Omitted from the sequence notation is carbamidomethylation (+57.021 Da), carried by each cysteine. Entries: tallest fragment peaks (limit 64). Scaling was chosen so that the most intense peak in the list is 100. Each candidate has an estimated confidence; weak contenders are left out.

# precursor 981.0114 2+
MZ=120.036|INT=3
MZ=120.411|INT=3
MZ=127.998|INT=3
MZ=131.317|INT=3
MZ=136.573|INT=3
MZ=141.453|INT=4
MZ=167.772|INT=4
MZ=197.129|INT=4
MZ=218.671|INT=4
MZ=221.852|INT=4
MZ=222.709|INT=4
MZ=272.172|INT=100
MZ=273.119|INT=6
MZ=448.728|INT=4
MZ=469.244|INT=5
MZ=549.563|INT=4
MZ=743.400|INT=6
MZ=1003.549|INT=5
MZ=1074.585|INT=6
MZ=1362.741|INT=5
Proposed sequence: TGNPVMSTVAFLASVVDPR
Chance of being right: 90%
Not ruled out: n/a
Modifications: none
Formula: C86H141N23O27S
Theoretical neutral mass: 1960.0088 Da
Cleavages seen: 6 of 18
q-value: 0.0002
Observed mass: 1960.008 Da
Stretches of unproven order: T1-N3, P4-V5, M6-V9, F11-L12, A13-D17, P18-R19
Annotated peaks: int. PV (197.13), y2 (272.17), b3 (273.12), b5 (469.24), y7 (743.40), y9 (1003.55), y10 (1074.59)

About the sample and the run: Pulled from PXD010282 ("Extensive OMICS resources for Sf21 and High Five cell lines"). Organisms in this study: Spodoptera frugiperda and Trichoplusia ni. For digestion, trypsin was used. The peak lists were processed by MaxQuant, which moves fragments of known charge to their 1+ m/z.